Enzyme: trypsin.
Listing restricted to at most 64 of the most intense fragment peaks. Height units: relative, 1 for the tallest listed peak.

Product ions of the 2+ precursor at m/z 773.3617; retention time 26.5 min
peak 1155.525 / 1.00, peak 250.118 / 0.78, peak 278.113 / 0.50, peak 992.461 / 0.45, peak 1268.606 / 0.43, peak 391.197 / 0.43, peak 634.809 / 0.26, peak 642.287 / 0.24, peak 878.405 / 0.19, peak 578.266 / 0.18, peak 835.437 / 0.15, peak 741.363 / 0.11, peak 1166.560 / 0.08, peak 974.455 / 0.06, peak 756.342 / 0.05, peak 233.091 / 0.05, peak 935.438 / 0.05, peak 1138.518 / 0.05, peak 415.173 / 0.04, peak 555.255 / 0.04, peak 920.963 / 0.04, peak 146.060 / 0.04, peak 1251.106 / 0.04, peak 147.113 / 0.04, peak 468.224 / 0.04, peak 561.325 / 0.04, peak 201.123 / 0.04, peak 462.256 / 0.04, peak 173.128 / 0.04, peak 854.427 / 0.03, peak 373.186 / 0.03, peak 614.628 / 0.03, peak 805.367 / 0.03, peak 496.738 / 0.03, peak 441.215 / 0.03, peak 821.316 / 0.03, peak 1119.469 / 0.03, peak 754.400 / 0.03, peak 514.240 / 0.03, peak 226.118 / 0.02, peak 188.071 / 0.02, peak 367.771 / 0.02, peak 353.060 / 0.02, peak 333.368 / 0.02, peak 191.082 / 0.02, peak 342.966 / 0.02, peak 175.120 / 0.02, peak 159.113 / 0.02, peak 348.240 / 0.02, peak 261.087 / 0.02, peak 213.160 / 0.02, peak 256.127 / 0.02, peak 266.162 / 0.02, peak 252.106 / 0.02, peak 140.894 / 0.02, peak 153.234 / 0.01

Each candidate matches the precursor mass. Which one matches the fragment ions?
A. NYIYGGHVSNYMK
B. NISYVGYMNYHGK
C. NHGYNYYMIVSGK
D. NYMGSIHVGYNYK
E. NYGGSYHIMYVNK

A.

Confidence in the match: 0.99
Peak labels: {"147.11": "y(1)", "250.12": "a(2)", "261.09": "b(2)-NH3", "278.11": "b(2)", "373.19": "b(3)-H2O", "391.20": "b(3)", "415.17": "int. YGGH", "441.22": "y(3)", "468.22": "y(8)^2+", "496.74": "y(9)^2+", "555.26": "y(4)", "578.27": "y(10)^2+", "634.81": "y(11)^2+", "642.29": "y(5)", "741.36": "y(6)", "805.37": "b(7)", "935.44": "y(8)", "992.46": "y(9)", "1155.53": "y(10)", "1268.61": "y(11)"}